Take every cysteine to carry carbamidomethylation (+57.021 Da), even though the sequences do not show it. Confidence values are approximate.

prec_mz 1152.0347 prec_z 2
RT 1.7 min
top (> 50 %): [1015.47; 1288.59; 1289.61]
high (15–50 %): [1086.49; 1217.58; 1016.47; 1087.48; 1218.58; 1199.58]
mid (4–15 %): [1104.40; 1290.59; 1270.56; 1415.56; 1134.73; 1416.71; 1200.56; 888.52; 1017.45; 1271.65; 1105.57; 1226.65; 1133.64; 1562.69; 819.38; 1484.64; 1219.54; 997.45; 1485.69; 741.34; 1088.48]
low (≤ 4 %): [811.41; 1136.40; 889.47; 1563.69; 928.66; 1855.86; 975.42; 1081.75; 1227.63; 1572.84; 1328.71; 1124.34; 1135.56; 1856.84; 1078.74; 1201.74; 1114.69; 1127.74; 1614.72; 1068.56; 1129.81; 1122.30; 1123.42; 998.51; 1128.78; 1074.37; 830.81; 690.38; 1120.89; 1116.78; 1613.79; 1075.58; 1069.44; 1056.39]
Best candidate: (pyro)-QKLDSWFSELAPVEEIQDGE [very strong]
Molecular formula: C103H151N23O37 | Matched intensity: 78% | Bonds covered: 9 of 19
Peak assignments: 690.38 y_6+, 741.34 b_6+, 819.38 y_7+, 888.52 b_7+, 889.47 b_7+ M+1, 975.42 b_8+, 997.45 y_9-H2O+, 1015.47 y_9+, 1016.47 y_9+ M+1, 1068.56 y_10-H2O+, 1086.49 y_10+, 1104.40 b_9+, 1105.57 b_9+ M+1, 1199.58 y_11+, 1217.58 b_10+, 1218.58 b_10+ M+1, 1270.56 b_11-H2O+, 1288.59 b_11+, 1289.61 b_11+ M+1, 1328.71 y_12+, 1415.56 y_13+, 1416.71 y_13+ M+1, 1484.64 b_13+, 1485.69 b_13+ M+1, 1562.69 y_14+, 1563.69 y_14+ M+1, 1613.79 b_14+, 1614.72 b_14+ M+1, 1855.86 b_16+, 1856.84 b_16+ M+1

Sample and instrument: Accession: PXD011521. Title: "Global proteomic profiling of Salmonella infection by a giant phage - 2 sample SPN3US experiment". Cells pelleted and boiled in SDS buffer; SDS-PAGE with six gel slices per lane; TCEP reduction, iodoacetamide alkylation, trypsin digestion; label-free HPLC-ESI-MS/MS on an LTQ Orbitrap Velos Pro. The peptides result from digestion with trypsin. The data come from LTQ Orbitrap Velos. Fragment masses are of low resolution, good to about 0.5 m/z.